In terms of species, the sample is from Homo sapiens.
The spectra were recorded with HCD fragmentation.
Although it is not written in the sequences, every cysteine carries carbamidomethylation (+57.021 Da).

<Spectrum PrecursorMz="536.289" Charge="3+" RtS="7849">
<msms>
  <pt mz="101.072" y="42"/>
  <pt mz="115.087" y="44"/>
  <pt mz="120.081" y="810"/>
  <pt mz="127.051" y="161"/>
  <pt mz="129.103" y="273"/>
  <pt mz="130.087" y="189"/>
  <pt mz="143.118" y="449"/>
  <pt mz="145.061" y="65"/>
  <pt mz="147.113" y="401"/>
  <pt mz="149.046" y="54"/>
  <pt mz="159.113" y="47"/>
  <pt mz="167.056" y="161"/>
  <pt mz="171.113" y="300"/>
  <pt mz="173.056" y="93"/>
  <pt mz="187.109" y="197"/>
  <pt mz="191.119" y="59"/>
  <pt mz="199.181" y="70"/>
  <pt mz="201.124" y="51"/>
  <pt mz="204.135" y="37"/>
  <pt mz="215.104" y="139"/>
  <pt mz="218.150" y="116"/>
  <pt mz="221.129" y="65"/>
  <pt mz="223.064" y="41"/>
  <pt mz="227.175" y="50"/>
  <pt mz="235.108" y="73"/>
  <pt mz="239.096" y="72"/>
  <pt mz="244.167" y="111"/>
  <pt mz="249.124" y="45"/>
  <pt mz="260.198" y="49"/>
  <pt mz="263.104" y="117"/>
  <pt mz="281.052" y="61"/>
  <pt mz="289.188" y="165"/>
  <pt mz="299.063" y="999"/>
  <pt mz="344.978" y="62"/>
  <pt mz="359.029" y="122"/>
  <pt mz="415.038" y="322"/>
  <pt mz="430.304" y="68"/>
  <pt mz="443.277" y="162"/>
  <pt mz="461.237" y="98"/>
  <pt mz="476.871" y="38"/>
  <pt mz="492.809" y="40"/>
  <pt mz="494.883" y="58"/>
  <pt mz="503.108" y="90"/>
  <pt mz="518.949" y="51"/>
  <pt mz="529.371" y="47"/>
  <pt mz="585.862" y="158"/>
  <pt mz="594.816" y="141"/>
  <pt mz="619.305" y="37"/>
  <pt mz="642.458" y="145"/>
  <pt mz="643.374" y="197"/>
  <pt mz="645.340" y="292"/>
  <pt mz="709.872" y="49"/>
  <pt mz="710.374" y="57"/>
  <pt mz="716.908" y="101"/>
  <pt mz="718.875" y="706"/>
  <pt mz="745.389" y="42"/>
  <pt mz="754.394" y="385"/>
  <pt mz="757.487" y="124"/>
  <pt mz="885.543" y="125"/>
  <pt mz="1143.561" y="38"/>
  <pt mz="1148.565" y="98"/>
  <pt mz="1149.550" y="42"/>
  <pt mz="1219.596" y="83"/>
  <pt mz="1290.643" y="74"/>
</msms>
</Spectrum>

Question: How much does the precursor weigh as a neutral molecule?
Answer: 1605.845 Da; that is (m/z − 1.00728) times 3.

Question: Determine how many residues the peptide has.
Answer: Peptide length = 15 residues.

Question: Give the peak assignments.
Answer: 147.113 = y1 +K, 218.150 = y2 +A, 289.188 = y3 +A, 461.237 = y5 +GD, 594.816 = y11^2, 645.340 = y12^2 +T, 718.875 = y13^2 +F, 754.394 = y14^2 +A, 171.113 = b2 +VA, 129.103 = y1-H2O, 130.087 = y1-NH3, 201.124 = y2-NH3, 709.872 = y13-H2O^2, 745.389 = y14-H2O^2, 143.118 = a2, 145.061 = int GD-CO, 173.056 = int GD, 199.181 = int LI-CO, 221.129 = int FT-CO, 227.175 = int LI, 249.124 = int FT, 120.081 = Imm-F, 710.374 = y13-H2O^2 isotope

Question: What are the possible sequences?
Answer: VAFTDTERLIGDAAK, probability 99%

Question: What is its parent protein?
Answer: Heat shock-related 70 kDa protein 2 (HSPA2, P54652), residues 43 to 57; it is shared, with other genes numbering 4.

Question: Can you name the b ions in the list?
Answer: b2.

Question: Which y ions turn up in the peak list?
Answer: y1, y2, y3, y5, y11, y12, y13 and y14.